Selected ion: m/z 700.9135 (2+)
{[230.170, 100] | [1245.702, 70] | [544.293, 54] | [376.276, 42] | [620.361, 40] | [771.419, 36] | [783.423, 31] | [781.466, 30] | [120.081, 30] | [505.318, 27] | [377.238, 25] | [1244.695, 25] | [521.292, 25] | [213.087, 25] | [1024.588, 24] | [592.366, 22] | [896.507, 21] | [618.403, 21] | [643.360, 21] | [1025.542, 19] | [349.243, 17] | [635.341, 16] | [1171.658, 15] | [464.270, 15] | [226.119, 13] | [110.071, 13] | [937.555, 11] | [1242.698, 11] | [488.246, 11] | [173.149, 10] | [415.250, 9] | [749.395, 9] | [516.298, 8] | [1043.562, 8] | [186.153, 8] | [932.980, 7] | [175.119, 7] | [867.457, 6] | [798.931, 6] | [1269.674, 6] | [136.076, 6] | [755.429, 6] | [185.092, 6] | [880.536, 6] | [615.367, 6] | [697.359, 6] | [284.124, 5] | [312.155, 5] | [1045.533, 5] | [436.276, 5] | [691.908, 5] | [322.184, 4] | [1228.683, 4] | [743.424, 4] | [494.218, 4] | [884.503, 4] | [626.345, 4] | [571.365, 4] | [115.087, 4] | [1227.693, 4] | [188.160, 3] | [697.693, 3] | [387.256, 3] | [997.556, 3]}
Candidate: (+229.16)-FSGVYLEK(+229.16) [99%]
Modifications: a TMT 6/10/11-plex tag on the N-terminus and a TMT 6/10/11-plex tag on K8
Chemical formula: C61[13C]8H107N11[15N]2O17
Monoisotopic mass: 1399.8117 Da
Error: +0.5 ppm
Matched intensity: 53%
Cleavages seen: 7 of 7
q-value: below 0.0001
Species: Mus musculus
Measured neutral mass: 1399.812 Da
Peaks accounted for: F immonium (120.08), Y immonium (136.08), cleaved tag (230.17), a1 (349.24), y1 (376.28), b1 (377.24), a2 (436.28), b2 (464.27), y2 (505.32), b3 (521.29), a4 (592.37), y3 (618.40), b4 (620.36), p-H2O++ (691.91), a5 (755.43), y4 (781.47), b5 (783.42), y5 (880.54), b6 (896.51), y6 (937.56), a7 (997.56), y7 (1024.59), b7 (1025.54)
Probable second peptide in the scan: (+229.16)-GGAEVQIFAPDVPQMHVIDHTK(+229.16)GEPSER, 5+, precursor 701.37. Ions: y1 (175.12), b3 (415.25), y4 (488.25), b4 (544.29), b5 (643.36), b6 (771.42), b7 (884.50), y9 (1269.67)

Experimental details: Organism of origin: Mus musculus. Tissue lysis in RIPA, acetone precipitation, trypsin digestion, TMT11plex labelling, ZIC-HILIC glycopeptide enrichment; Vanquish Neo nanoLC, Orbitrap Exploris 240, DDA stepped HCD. Experimental condition: strain: C57BL/6N; sex: male and female mixed in TMT set. Enzyme used for proteolysis: trypsin. The instrument in this experiment was Orbitrap Exploris 240; ions were fragmented by HCD.